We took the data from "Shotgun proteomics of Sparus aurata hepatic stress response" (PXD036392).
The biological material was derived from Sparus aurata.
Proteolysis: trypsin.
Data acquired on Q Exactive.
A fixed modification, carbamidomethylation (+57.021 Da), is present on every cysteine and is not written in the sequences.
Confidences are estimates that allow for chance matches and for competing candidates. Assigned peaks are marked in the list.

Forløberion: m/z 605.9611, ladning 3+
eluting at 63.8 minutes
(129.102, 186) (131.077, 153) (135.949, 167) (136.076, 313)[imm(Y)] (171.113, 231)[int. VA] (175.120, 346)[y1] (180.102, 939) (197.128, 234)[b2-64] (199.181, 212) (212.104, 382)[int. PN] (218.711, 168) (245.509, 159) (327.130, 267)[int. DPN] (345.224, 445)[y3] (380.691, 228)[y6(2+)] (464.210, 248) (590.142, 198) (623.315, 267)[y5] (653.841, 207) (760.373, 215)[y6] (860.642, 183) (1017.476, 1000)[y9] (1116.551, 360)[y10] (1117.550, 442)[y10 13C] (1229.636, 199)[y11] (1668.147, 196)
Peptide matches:
#1 IM[Oxidation]DPNIVGAEHYDVAR [fairly high, 90%]
Modifications: oxidation on M2
Theoretical neutral mass: 1814.8621 Da
Precursor mass error: -0.4 ppm
Residues whose order the peaks leave open: I1-N5, G8-E10, Y12-D13, V14-A15